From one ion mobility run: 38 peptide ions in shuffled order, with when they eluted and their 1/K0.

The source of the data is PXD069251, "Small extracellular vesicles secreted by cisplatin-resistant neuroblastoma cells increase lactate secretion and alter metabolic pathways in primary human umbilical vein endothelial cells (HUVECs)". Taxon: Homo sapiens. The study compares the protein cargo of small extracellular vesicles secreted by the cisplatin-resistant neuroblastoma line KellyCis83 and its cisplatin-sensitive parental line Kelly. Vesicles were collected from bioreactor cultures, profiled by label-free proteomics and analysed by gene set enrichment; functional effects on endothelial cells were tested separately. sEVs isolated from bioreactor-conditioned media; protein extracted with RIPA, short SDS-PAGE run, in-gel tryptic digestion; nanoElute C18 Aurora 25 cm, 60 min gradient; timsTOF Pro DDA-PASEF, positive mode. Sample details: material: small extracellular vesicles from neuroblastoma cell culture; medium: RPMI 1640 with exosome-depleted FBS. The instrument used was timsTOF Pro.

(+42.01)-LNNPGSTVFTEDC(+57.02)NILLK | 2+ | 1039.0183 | 47.3 min | 1.204
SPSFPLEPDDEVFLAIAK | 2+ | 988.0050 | 54.3 min | 1.229
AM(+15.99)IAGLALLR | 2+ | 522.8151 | 38.2 min | 0.891
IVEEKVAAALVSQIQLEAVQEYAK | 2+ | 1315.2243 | 48.7 min | 1.363
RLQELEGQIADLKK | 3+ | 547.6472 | 24.0 min | 0.819
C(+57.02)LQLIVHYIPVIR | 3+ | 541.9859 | 45.3 min | 0.883
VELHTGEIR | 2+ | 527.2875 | 21.5 min | 0.878
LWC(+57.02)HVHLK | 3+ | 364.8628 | 14.9 min | 0.694
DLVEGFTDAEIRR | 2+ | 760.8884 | 32.4 min | 1.030
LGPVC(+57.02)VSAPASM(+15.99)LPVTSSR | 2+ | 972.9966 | 34.5 min | 1.102
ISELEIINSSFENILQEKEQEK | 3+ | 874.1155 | 50.8 min | 0.983
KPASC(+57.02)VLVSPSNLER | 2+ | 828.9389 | 23.2 min | 1.069
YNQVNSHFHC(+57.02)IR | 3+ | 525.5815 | 12.3 min | 0.805
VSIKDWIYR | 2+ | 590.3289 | 32.5 min | 0.922
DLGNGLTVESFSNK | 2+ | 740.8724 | 35.2 min | 1.063
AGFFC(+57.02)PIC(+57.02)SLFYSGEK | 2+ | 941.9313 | 53.2 min | 1.108
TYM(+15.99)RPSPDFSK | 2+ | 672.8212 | 13.5 min | 0.958
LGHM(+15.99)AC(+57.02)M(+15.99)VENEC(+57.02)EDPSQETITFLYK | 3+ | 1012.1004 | 34.6 min | 1.011
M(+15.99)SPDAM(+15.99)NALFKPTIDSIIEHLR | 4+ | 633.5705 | 48.8 min | 0.918
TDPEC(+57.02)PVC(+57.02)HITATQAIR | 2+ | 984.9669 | 23.9 min | 1.129
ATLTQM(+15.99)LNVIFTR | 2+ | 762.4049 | 45.8 min | 1.032
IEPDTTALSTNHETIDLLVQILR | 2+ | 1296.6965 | 56.0 min | 1.345
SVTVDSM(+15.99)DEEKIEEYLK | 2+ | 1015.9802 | 34.4 min | 1.262
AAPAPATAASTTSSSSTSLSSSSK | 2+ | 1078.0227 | 16.4 min | 1.234
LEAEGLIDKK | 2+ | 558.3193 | 18.0 min | 0.899
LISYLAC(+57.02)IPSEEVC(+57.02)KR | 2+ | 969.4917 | 35.0 min | 1.189
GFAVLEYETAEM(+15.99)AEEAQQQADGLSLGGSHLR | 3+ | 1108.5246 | 45.5 min | 1.238
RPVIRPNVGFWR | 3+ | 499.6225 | 25.5 min | 0.839
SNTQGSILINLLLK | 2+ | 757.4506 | 53.1 min | 1.045
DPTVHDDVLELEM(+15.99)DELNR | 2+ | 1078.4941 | 38.6 min | 1.185
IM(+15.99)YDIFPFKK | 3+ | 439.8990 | 35.9 min | 0.768
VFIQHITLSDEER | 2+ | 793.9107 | 27.8 min | 1.058
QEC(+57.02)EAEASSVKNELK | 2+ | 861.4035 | 15.3 min | 1.088
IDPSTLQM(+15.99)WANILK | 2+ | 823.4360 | 52.7 min | 1.075
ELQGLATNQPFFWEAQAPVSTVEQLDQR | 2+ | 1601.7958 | 53.9 min | 1.408
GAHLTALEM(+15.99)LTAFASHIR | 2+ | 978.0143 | 46.0 min | 1.250
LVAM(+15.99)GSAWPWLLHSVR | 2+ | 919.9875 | 43.4 min | 1.205
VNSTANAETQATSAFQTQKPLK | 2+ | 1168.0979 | 23.3 min | 1.265